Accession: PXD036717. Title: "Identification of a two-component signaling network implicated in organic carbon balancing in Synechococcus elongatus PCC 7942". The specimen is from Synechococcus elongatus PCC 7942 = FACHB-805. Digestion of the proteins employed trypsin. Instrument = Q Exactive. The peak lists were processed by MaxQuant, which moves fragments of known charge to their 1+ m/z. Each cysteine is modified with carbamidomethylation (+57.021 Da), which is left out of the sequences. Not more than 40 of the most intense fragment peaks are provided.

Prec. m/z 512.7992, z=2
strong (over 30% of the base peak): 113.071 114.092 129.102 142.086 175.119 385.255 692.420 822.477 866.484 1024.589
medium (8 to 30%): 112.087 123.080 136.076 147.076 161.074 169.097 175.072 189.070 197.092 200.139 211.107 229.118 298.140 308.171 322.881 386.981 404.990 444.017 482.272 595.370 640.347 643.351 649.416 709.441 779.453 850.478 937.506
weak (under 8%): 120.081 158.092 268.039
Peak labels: 175.119 = y1 +R, 385.255 = y3 +PI, 709.441 = y6 +PAR, 142.086 = b1 +[Acetyl]-V, 229.118 = b2 +S, 640.347 = b6, 850.478 = b8 +PI, 158.092 = y1-NH3, 595.370 = y5-NH3, 692.420 = y6-NH3, 779.453 = y7-NH3, 866.484 = y8-NH3, 211.107 = b2-H2O, 298.140 = b3-H2O, 114.092 = a1, 822.477 = a8, 1024.589 = precursor, 147.076 = SS-CO internal, 169.097 = PA internal, 175.072 = SS internal, 112.087 = immonium R-NH3
Putative IDs: {"[Acetyl]-VSSPARPIR": "confident"}
Explained intensity: 69%; Bond coverage: 5 of 8; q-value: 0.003; Source protein: Porphobilinogen deaminase (hemC, Q31PM2); Species: Synechococcus elongatus; Precursor neutral mass: 1023.584 Da